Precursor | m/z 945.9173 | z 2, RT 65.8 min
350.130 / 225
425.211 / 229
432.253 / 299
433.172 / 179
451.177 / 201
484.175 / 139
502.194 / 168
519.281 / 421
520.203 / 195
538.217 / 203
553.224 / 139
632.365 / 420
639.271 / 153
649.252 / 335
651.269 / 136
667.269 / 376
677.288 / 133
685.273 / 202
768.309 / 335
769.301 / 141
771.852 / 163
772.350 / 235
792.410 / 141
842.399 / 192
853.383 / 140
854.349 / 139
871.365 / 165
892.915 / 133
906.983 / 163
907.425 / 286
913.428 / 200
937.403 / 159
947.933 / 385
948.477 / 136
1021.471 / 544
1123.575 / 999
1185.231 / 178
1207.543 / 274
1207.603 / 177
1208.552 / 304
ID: FDMTC(cam)LPLASTTQYSR (0.90)
PTMs: carbamidomethylation on C5; Theoretical neutral mass: 1889.8652 Da; Error: -23.9 ppm; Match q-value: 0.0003; Protein: Dysferlin (DYSF, O75923); Stretches of unproven order: F1-L6, P7-L8, S10-Q13, Y14-R16
Matched peaks: 425.211 is y3; 768.309 is b6; 842.399 is y7; 913.428 is y8; 1123.575 is y10

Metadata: The sample analysed here came from Homo sapiens. Recorded for this sample: material: esophagogastric junction tissue. Proteolytic enzyme: trypsin. Data acquired on autoflex.